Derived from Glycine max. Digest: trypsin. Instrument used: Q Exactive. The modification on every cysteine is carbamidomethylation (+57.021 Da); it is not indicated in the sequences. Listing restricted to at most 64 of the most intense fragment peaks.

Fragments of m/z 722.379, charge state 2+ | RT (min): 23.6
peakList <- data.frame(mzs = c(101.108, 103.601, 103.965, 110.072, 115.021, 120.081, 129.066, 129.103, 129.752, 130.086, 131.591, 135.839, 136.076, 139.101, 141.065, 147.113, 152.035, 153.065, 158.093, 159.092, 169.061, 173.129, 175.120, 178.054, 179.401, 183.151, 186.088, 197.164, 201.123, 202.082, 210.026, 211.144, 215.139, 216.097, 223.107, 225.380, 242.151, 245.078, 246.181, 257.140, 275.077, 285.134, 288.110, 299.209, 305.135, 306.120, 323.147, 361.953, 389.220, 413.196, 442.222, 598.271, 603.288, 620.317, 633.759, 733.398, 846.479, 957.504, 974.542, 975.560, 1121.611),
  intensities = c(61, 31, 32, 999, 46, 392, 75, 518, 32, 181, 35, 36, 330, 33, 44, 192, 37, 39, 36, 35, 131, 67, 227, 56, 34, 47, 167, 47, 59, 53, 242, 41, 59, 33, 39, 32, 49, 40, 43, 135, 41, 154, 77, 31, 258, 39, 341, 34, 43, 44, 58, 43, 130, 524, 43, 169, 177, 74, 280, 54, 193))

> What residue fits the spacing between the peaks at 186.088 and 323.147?
The match is histidine (H): gap 137.059, residue mass 137.059.

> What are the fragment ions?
{"y1 +R": 175.120, "y6": 620.317, "y7 +L": 733.398, "y8 +L": 846.479, "y9 +Q": 974.542, "y10 +F": 1121.611, "b2 +GQ": 186.088, "b3 +H": 323.147, "b5 +FQ": 598.271, "y6-17": 603.288, "y9-17": 957.504, "b2-17": 169.061, "b3-18": 305.135, "b3-17": 306.120, "a2": 158.093, "int(LP-28)": 183.151, "int(GSG)": 202.082, "int(LP)": 211.144, "int(QL)": 242.151, "int(HF-28)": 257.140, "int(HF)": 285.134, "int(FQL)": 389.220, "int(QHF)": 413.196, "immonium H": 110.072, "immonium F": 120.081}

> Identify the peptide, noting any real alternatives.
GQHFQLLPFGSGR, 0.99

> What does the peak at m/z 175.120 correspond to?
m/z 175.120 represents y1, namely the last residue (R), charge 1+.